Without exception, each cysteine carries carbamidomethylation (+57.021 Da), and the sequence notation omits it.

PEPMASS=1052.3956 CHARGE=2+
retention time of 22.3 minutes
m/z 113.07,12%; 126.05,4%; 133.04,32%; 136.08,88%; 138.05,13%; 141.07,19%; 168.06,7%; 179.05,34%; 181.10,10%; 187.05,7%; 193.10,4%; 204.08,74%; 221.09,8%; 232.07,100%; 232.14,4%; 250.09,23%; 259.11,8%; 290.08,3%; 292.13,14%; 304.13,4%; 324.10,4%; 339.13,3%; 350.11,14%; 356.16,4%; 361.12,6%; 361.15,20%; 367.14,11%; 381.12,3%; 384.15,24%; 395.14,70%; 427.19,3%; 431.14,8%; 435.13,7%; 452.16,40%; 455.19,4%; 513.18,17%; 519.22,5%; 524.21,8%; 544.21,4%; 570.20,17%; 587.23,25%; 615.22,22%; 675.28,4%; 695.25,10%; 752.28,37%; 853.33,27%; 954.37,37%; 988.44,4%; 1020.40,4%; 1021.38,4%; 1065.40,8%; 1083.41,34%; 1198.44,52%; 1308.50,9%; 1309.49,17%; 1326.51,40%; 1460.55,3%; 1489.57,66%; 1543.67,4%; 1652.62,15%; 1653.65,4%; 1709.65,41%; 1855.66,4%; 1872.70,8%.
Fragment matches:
179.05: y1
250.09: y2
695.25: y5
752.28: y6
853.33: y7
954.37: y8
1083.41: y9
1198.44: y10
1326.51: y11
1489.57: y12
1652.62: y13
1709.65: y14
1872.70: y15
232.07: b2
395.14: b3
452.16: b4
615.22: b5
361.12: y3-H2O
1065.40: y9-H2O
1308.50: y11-H2O
133.04: a1
204.08: a2
367.14: a3
587.23: a5
193.10: YG-CO internal
221.09: YG internal
290.08: CE internal
292.13: YQ internal
384.15: YGY internal
455.19: YYQ internal
136.08: imm Y
Top hit: CAYGYYQDETTGRCEAC
Reliability: 0.99
Formula: C85H122N24O33S3; Theoretical neutral mass: 2102.7768 Da; Precursor mass error: -0.1 ppm; Protein match: Tumor necrosis factor receptor superfamily member 16 (NGFR, P08138); Location: 109-125; Measured neutral mass: 2102.777 Da

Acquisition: Species: Homo sapiens. Conditions of this sample: material: urine; clinical group: healthy; extract: protein fraction (ultrafiltration retentate, digested); fraction: fraction 3-5; method: LC-MS/MS, Q Exactive. Frag. method: HCD.